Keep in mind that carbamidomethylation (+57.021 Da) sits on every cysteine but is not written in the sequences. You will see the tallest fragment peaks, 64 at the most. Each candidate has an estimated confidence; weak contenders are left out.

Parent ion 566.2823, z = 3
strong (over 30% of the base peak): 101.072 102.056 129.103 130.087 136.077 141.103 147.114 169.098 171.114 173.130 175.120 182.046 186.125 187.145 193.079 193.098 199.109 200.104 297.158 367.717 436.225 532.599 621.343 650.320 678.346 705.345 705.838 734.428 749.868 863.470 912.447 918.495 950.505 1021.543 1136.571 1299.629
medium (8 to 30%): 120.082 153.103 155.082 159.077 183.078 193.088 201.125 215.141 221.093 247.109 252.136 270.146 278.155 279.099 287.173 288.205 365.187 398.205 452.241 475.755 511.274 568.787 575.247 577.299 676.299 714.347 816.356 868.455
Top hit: TPAQYDASELKASMKG (99%)
Molecular formula: C72H117N19O26S; Calculated mass: 1695.8138 Da; Bonds covered: 10 of 15; Observed mass: 1695.825 Da
Peak assignments:
| m/z | ion |
|---|---|
| 101.072 | imm(Q) |
| 102.056 | imm(E) |
| 136.077 | imm(Y) |
| 171.114 | a2 |
| 186.125 | y2-H2O |
| 199.109 | b2 |
| 252.136 | b3-H2O |
| 270.146 | b3 |
| 287.173 | int. KAS |
| 297.158 | int. PAQ |
| 367.717 | y7 2+ |
| 398.205 | b4 |
| 475.755 | y9 2+ |
| 511.274 | y10 2+ |
| 532.599 | y15 3+ |
| 568.787 | y11 2+ |
| 575.247 | int. PAQYD |
| 621.343 | y6 |
| 650.320 | y12 2+ |
| 676.299 | b6 |
| 705.345 | y13-H2O 2+ |
| 705.838 | y13-NH3 2+ |
| 714.347 | y13 2+ |
| 734.428 | y7 |
| 749.868 | y14 2+ |
| 816.356 | b8-H2O |
| 863.470 | y8 |
| 950.505 | y9 |
| 1021.543 | y10 |
| 1136.571 | y11 |
| 1299.629 | y12 |

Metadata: Material from Homo sapiens was analysed. The sample: material: saliva; clinical group: healthy; fraction: 1. Precursor fragmentation: HCD.